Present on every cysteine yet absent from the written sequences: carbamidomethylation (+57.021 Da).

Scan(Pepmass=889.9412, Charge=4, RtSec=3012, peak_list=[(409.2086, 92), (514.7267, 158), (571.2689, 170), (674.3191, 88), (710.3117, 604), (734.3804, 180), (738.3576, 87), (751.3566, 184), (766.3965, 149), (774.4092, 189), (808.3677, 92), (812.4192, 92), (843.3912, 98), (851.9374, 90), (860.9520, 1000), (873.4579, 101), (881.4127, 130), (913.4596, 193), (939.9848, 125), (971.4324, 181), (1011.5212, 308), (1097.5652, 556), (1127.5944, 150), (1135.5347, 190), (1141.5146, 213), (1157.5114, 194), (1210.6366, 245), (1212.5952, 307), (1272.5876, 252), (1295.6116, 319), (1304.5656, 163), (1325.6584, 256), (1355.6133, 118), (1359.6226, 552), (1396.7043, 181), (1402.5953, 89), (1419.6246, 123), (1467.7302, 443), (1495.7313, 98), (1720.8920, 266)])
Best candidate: M[Oxidation]NSQVSHLNLYDLFGTPGVAADISHVNTNAQVK (0.90)
Formula: C154H242N44O51S; Theoretical neutral mass: 3555.7416 Da; Mass error: -1.7 ppm; Explained intensity: 42%; Bond coverage: 10 of 32; Source protein: Malate dehydrogenase (PPAR00522_LOCUS17819, A0A6U0Y689); Position in protein: 46-78
Explained peaks: 734.3804 y14++ | 774.4092 y7+ | 812.4192 y16++ | 851.9374 y17-H2O++ | 860.9520 y17++ | 939.9848 y19++ | 1097.5652 y10+ | 1127.5944 y22++ | 1210.6366 y11+ | 1325.6584 y12+ | 1396.7043 y13+ | 1467.7302 y14+ | 1720.8920 y17+

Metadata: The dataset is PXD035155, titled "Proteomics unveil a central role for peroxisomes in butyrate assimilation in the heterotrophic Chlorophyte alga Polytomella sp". organism=Polytomella sp. SAG 198.80. Recorded for this sample: strain: SAG 198.80; material: cells; medium: HBP medium with butyrate (1 gC/L); time: exponential growth phase. Proteolysis: trypsin. Spectrometer: Q Exactive HF.